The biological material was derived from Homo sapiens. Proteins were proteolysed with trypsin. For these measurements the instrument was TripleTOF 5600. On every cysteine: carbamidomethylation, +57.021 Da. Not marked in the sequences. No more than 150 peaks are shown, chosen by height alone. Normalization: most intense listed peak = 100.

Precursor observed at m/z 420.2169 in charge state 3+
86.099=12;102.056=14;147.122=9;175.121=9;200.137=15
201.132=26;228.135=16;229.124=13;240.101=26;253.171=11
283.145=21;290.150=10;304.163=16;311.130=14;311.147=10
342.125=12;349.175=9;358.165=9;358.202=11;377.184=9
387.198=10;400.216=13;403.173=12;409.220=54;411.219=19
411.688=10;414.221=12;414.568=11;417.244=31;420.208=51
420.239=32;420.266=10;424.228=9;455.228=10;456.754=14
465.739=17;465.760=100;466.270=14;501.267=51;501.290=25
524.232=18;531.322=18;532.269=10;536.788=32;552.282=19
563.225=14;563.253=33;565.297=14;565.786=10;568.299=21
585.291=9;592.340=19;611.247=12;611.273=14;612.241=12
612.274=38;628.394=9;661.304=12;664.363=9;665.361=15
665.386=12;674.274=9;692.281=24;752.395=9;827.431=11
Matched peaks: 175.121 -> y1 +R, 304.163 -> y2 +E, 417.244 -> y3 +L, 532.269 -> y4 +D, 661.304 -> y5 +E, 409.220 -> y6++ +R, 465.760 -> y7++ +L, 501.267 -> y8++ +A, 536.788 -> y9++ +A, 565.297 -> y10++ +G, 400.216 -> y3-NH3, 456.754 -> y7-H2O++, 240.101 -> b3-H2O, 311.130 -> b4-H2O, 102.056 -> a1, 414.221 -> parent-H2O+++, 86.099 -> imm L/I
Matches:
#1 EGAALREDLER, probability 99%
PTMs: none
Molecular formula: C51H87N17O20
Matched intensity: 37%
Backbone bonds with an ion: 10 of 10
Source protein: FYVE and coiled-coil domain-containing protein 1 (FYCO1, Q9BQS8)
Species: Homo sapiens
Order not fixed by the main ion series: none